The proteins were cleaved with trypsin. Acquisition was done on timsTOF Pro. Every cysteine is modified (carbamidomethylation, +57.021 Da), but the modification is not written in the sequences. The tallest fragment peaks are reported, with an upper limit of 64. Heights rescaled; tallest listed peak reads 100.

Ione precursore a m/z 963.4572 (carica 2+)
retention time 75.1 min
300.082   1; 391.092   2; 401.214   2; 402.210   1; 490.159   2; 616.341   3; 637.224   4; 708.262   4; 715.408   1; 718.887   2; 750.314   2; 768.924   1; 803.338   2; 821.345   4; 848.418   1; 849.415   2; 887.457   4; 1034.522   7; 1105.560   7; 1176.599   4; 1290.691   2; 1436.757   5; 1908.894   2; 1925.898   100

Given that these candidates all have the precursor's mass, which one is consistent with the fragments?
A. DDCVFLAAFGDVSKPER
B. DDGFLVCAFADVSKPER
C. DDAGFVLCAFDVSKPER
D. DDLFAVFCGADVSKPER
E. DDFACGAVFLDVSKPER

Answer: A
The matched b and y ions number 15 for A, 4 for B, 4 for C, 4 for D and 4 for E.

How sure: 99%
Fragment annotation:
391.09,b3
401.21,y3
490.16,b4
616.34,y5
637.22,b5
715.41,y6
718.89,y13++
750.31,b6
803.34,b7-H2O
821.35,b7
848.42,y15++
887.46,y8
1034.52,y9
1105.56,y10
1176.60,y11
1436.76,y13
1925.90,precursor